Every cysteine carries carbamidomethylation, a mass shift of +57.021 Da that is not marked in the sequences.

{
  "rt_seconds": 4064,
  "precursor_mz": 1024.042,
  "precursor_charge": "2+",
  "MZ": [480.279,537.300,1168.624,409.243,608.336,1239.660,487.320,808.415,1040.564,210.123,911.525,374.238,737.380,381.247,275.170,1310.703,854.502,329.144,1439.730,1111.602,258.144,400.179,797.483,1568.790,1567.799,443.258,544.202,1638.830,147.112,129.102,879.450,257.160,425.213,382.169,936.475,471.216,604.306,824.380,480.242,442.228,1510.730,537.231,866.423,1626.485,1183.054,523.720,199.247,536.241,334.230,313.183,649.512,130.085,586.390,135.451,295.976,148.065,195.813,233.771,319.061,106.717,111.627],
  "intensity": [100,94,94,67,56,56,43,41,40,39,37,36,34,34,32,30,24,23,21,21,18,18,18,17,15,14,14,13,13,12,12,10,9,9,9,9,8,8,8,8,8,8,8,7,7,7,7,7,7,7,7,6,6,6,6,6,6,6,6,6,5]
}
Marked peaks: y1-H2O (129.10), y1-NH3 (130.09), y1 (147.11), y2-H2O (257.16), y2-NH3 (258.14), y2 (275.17), LAGA internal (313.18), AGAE internal (329.14), y3 (374.24), a4 (381.25), b4 (409.24), b5 (480.28), y4 (487.32), b6 (537.30), y5 (586.39), b7 (608.34), b8 (737.38), y7 (797.48), b9 (808.42), y8 (854.50), b10 (879.45), y9 (911.53), b11 (936.48), y10 (1040.56), y11 (1111.60), y12 (1168.62), y13 (1239.66), y14 (1310.70), y15 (1439.73), y17 (1567.80), y17 isotope (1568.79), y18 (1638.83)
Top candidate: (pyro)-QALLAGAEAAGAEGGPNVIVQK
Match confidence: near certain, 99%
Runners-up: nothing close
Chemical formula: C89H147N25O30; Calculated monoisotopic mass: 2046.0746 Da; Share of listed intensity explained: 79%; Cleavages seen: 17 of 21; Source protein: Rho GDP-dissociation inhibitor 3 (LOC116295375, A0A6P8HUR1); Location: 49-70; Neutral mass: 2046.069 Da

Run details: Sample organism: Actinia fragacea. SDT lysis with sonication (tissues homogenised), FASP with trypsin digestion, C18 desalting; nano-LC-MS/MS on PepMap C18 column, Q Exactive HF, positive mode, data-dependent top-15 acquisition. Experimental condition: extract: SDT buffer protein extract, trypsin digest. The protease used was trypsin. Spectra from Q Exactive HF.